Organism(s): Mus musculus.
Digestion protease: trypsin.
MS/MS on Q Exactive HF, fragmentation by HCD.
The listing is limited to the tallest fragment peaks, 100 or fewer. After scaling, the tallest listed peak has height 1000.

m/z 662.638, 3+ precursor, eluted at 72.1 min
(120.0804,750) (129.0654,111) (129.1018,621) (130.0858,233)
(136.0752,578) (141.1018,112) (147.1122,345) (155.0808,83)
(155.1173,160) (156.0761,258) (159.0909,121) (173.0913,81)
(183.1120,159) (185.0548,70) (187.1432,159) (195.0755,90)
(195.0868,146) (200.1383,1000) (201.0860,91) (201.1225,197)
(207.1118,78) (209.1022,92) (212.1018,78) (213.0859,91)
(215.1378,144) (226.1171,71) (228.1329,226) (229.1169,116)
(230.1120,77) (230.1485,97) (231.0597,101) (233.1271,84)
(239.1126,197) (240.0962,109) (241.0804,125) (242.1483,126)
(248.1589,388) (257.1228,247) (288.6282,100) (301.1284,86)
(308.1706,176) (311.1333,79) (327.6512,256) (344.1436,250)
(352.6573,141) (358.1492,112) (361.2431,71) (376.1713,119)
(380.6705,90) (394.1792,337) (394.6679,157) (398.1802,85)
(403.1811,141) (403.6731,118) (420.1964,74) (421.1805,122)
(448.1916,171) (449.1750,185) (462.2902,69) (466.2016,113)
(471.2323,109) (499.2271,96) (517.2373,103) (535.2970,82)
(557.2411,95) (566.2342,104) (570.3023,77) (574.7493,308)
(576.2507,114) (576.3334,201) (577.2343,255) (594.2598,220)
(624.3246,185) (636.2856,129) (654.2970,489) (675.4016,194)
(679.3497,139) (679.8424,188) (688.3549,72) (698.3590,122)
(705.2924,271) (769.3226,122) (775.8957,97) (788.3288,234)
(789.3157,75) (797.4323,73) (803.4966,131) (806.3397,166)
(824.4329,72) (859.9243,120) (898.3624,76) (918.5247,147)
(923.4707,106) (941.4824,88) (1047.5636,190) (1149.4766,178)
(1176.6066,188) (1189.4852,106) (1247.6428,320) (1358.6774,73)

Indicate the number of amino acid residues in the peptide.
A total of 17 residues.

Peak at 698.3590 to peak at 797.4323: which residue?
The observed gap, 99.0733, agrees with the residue mass of valine (V), 99.0684.

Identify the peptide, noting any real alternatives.
NILGHYVGSFEDPYHTH, probability 0.99

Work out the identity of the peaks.
120.0804 [Imm-F], 129.0654 [y(2)++], 136.0752 [Imm-Y], 156.0761 [y(1)+], 200.1383 [a(2)+], 228.1329 [b(2)+], 239.1126 [y(2)-H2O+], 257.1228 [y(2)+], 308.1706 [internal-LGH], 327.6512 [y(5)++], 358.1492 [internal-GHY], 376.1713 [y(3)-H2O+], 394.1792 [y(3)+], 398.1802 [internal-PYH], 471.2323 [internal-LGHY], 499.2271 [internal-PYHT], 535.2970 [b(5)+], 557.2411 [y(4)+], 636.2856 [y(5)-H2O+], 654.2970 [y(5)+], 698.3590 [b(6)+], 769.3226 [y(6)+], 797.4323 [b(7)+], 898.3624 [y(7)+], 923.4707 [b(9)-H2O+], 941.4824 [b(9)+], 1189.4852 [y(10)+]

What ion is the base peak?
The m/z 200.1383 peak is a(2)+, meaning the first 2 residues (NI), charge 1+, minus CO.

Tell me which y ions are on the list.
y1, y2, y3, y4, y5, y6, y7 and y10.

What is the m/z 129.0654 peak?
The m/z 129.0654 peak is y(2)++, meaning the last 2 residues (TH), charge 2+.

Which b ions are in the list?
b2, b5, b6, b7 and b9.